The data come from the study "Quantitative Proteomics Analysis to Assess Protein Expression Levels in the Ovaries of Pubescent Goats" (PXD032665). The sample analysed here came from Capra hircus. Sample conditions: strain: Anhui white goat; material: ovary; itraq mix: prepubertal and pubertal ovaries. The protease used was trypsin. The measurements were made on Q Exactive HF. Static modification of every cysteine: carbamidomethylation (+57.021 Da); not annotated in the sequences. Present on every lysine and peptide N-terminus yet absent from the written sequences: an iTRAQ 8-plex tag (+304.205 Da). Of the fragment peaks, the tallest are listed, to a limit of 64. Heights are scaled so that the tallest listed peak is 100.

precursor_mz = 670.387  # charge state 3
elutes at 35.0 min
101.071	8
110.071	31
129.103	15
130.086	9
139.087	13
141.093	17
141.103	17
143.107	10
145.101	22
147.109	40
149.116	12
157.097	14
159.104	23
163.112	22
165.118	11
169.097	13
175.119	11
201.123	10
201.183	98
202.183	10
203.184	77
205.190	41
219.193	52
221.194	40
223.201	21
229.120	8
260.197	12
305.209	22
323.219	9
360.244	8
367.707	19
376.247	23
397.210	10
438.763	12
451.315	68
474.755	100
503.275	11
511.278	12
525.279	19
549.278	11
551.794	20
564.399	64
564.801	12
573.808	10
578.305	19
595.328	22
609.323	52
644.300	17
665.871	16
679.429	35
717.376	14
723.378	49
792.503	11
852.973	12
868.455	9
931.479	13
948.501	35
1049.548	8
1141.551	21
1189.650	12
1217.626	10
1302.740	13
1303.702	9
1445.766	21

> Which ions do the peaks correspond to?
{"internal-PA-CO": 141.103, "internal-PA": 169.097, "intact tag": 305.209, "b4++": 367.707, "b1": 376.247, "y1": 451.315, "b6++": 474.755, "b7++": 525.279, "y2": 564.399, "b8-H2O++": 564.801, "b8++": 573.808, "b3": 578.305, "b9++": 609.323, "b10++": 665.871, "y3": 679.429, "b4-NH3": 717.376, "b11++": 723.378, "y4": 792.503, "b6-NH3": 931.479, "b6": 948.501, "b7": 1049.548, "a9": 1189.650, "b9": 1217.626, "b11": 1445.766}

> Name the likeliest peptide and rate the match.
{"ASDRVDTPALN[+0.9840]LK": 0.99}

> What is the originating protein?
Collagen alpha-3(VI) chain (A0A8C2RV80), residues 951 to 963; it is shared, with other genes numbering 8.

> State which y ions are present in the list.
y1, y2, y3 and y4.